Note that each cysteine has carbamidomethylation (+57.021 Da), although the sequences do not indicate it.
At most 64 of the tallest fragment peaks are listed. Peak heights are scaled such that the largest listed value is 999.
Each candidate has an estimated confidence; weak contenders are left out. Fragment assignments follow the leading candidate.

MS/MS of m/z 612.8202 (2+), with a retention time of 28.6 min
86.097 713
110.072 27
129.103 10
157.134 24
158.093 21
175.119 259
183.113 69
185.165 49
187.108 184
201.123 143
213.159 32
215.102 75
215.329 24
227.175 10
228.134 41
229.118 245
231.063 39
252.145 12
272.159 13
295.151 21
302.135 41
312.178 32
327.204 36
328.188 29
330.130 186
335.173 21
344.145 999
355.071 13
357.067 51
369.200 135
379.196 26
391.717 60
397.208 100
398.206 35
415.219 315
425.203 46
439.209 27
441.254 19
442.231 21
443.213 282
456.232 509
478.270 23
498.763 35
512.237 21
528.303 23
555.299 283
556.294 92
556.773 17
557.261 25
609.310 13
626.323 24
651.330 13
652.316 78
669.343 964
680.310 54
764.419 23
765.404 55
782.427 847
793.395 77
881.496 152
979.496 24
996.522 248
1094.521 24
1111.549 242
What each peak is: 175.119 (y1+), 312.178 (y2+), 369.200 (y3+), 456.232 (y4+), 555.299 (y5+), 669.343 (y6+), 335.173 (y6++), 782.427 (y7+), 391.717 (y7++), 881.496 (y8+), 441.254 (y8++), 996.522 (y9+), 498.763 (y9++), 1111.549 (y10+), 229.118 (b2+), 344.145 (b3+), 443.213 (b4+), 556.294 (b5+), 158.093 (y1-NH3+), 295.151 (y2-NH3+), 439.209 (y4-NH3+), 651.330 (y6-H2O+), 652.316 (y6-NH3+), 764.419 (y7-H2O+), 765.404 (y7-NH3+), 979.496 (y9-NH3+), 1094.521 (y10-NH3+), 425.203 (b4-H2O+), 201.123 (a2+), 415.219 (a4+), 528.303 (a5+), 185.165 (internal VI-CO), 187.108 (internal VS), 213.159 (internal VI), 215.102 (internal DV), 228.134 (internal IN), 231.063 (internal DD), 327.204 (internal VIN), 328.188 (internal DVI), 330.130 (internal DDV), 442.231 (internal DVIN), 86.097 (imm(L/I)), 110.072 (imm(H))
Peptide: IDDVINVSGHR
Probability: 0.99
Modified residues: none; Formula: C51H85N17O18; Monoisotopic mass: 1223.6258 Da; Error: -0.0 ppm; Intensity explained: 92%; Protein: Acetate--CoA ligase (acs, Q0RDF8); Position in protein: 558-568; Protein's organism: Frankia alni; Measured neutral mass: 1223.626 Da; Residues the ladder does not order: none

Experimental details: Organism of origin: Frankia alni ACN14a. Sample details: strain: ACN14a. Enzymatic digestion was performed using trypsin. The spectra were recorded on Q Exactive.